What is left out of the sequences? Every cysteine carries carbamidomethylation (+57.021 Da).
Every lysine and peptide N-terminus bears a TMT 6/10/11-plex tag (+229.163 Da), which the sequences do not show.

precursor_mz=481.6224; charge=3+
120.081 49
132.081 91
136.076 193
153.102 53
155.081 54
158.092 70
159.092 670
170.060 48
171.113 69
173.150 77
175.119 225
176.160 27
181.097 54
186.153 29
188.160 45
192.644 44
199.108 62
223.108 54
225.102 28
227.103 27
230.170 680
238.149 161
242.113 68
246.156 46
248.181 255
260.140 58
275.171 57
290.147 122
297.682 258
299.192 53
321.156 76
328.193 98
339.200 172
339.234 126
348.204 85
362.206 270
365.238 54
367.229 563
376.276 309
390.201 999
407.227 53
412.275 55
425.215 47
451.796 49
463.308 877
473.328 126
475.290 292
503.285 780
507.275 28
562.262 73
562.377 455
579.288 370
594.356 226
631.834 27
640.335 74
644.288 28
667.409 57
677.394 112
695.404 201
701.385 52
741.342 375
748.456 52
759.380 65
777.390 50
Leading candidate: HINTWVSK (near certain, 99%)
Modifications: only the fixed ones; Formula: C61[13C]8H109N15[15N]2O16; Monoisotopic mass: 1441.8447 Da; Precursor error: +0.4 ppm; Share of listed intensity explained: 44%; Backbone bonds with an ion: 6 of 7; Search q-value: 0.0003; Organism: Homo sapiens
Annotation:
159.092 imm. W
230.170 intact tag
297.682 b3++
339.200 b4-H2O++
339.234 a1
348.204 b4++
367.229 b1
376.276 y1
463.308 y2
562.377 y3
594.356 b3
667.409 a4
677.394 b4-H2O
695.404 b4
748.456 y4

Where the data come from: The sample was prepared from Homo sapiens. The sample: material: lung tissue; clinical group: never-smoker lung adenocarcinoma without EGFR or ALK alteration; extract: tryptic peptides, high-pH reversed-phase fraction, global proteome; fraction: 21. Peptides were generated by digestion with trypsin. The fragmentation method was HCD, and the measurements were made on Q Exactive.